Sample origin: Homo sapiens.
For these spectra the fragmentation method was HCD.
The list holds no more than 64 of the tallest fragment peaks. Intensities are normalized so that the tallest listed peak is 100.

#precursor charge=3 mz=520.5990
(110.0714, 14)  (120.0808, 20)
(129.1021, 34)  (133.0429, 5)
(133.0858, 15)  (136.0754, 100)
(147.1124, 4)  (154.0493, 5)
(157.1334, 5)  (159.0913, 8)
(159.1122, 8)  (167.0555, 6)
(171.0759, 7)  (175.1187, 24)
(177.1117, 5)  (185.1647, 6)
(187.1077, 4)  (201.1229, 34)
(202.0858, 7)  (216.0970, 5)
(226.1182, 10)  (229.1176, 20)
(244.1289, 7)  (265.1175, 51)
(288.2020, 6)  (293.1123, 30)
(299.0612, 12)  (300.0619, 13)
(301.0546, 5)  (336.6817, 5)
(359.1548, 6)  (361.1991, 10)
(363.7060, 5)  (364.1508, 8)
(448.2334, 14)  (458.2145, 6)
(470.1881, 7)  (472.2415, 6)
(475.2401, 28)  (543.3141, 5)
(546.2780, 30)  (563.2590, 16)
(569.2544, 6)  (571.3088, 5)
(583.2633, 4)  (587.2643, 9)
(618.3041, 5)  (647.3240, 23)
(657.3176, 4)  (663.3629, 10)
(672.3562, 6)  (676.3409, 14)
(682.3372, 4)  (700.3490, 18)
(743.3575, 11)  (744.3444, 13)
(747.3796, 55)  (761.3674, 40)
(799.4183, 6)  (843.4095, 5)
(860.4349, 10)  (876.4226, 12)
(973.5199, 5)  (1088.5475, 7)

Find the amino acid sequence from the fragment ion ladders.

Charge 3+ and m/z 520.5990 put the neutral mass of the precursor at 1558.775 Da.

y fragments, read from the C-terminus, starting with one water and one proton (19.018):
y1 175.1187: +156.1009 = R
y2 361.1991: +186.0804 = W
y3 475.2401: +114.0410 = N
y4 546.2780: +71.0379 = A
y5 647.3240: +101.0460 = T
y6 761.3674: +114.0434 = N
y7 860.4349: +99.0675 = V
y8 973.5199: +113.0850 = L/I
y9 1088.5475: +115.0276 = D
Delta mass, final y ion to intact peptide (MH+): 471.23 = an unresolved gap

b series, read from the N-terminus, beginning at a proton (1.007):
b2 229.1176: +228.1103 = possibly D + L/I, or E + V, or M + P (order not shown)
b4 472.2415: +243.1239 = possibly D + K, or R + S (order not shown)
b5 587.2643: +115.0228 = D
b6 700.3490: +113.0847 = L/I
b7 799.4183: +99.0693 = V

Combined: <gap 228.1103><gap 243.1239>DLVNTANWR. These steps give only the mass of each gap. I and L are not distinguished.

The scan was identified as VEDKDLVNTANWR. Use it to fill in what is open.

228.1103: VE, 228.111 by calculation
243.1239: DK, 243.122 by calculation
The whole peptide comes to 1558.774 Da, against 1558.775 measured.

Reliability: confident, 99%
Fragment assignments: 175.1187 = y_1+ +R, 361.1991 = y_2+ +W, 475.2401 = y_3+ +N, 546.2780 = y_4+ +A, 647.3240 = y_5+ +T, 761.3674 = y_6+ +N, 860.4349 = y_7+ +V, 973.5199 = y_8+ +L, 1088.5475 = y_9+ +D, 229.1176 = b_2+ +VE, 472.2415 = b_4+ +DK, 587.2643 = b_5+ +D, 700.3490 = b_6+ +L, 799.4183 = b_7+ +V, 458.2145 = y_3-NH3+, 743.3575 = y_6-H2O+, 744.3444 = y_6-NH3+, 843.4095 = y_7-NH3+, 569.2544 = b_5-H2O+, 682.3372 = b_6-H2O+, 448.2334 = b_8-H2O++, 201.1229 = a_2+, 672.3562 = a_6+, 359.1548 = int DKD, 159.0913 = immonium W